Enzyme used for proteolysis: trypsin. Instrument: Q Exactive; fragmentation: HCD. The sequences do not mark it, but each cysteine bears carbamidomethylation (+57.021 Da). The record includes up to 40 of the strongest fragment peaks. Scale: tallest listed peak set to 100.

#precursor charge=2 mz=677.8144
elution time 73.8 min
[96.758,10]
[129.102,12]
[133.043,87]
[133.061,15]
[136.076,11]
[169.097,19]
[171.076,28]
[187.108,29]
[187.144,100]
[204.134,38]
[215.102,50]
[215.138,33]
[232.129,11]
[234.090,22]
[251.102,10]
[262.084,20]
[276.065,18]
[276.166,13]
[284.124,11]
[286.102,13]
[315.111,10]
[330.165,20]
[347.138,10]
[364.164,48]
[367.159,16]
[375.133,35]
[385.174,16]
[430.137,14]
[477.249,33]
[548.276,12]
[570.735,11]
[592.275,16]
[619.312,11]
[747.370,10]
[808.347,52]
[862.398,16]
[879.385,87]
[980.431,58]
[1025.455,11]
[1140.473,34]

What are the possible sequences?
1) TLDYDQASANTR, 0.99

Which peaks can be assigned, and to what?
imm Y 136.076
a(2) 187.144
b(2) 215.138
y(2) 276.166
b(3) 330.165
y(5) 548.276
y(6) 619.312
y(7) 747.370
y(8) 862.398
y(9) 1025.455
y(10) 1140.473
Probable second peptide in the scan: VDCTAESDLCGK (2+), giving y(2) 204.134, b(2) 215.102, y(3) 364.164, b(3) 375.133, y(4) 477.249, y(5) 592.275, y(7) 808.347, y(8) 879.385, y(9) 980.431